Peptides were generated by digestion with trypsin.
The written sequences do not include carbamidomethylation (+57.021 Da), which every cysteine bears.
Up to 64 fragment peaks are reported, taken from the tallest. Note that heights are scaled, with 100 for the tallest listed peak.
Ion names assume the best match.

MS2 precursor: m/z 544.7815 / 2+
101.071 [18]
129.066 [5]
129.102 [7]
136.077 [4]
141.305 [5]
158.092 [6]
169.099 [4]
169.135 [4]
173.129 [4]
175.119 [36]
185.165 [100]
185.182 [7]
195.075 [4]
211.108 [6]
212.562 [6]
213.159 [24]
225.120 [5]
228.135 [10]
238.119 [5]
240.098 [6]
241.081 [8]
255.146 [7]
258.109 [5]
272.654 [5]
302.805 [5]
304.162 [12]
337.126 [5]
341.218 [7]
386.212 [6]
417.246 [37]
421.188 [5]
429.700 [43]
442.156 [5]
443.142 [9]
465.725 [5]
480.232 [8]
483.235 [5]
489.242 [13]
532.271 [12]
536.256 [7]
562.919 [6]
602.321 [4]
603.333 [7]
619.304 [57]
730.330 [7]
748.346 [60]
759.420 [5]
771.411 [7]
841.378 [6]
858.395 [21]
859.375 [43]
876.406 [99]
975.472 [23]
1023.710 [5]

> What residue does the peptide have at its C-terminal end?
R (arginine).

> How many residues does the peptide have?
The peptide is 9 residues long.

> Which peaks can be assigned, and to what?
immonium Q (101.071), y1-NH3 (158.092), y1 (175.119), a2 (185.165), b2 (213.159), int(VQ) (228.135), int(QE-H2O) (240.098), int(QE) (258.109), y2 (304.162), b3 (341.218), y3 (417.246), y7-H2O++ (429.700), y4 (532.271), y5 (619.304), y6-H2O (730.330), y6 (748.346), y7-H2O (858.395), y7-NH3 (859.375), y7 (876.406), y8 (975.472)

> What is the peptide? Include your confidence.
IVQESDLER
Probability: 99%
Could also be: n/a

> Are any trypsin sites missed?
No missed sites.

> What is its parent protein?
Alpha-1,3/1,6-mannosyltransferase ALG2 (Alg2, A6KJG8, Rattus norvegicus), residues 287 to 295.

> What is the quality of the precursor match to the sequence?
Computed m/z 544.7828, giving -2.3 ppm error.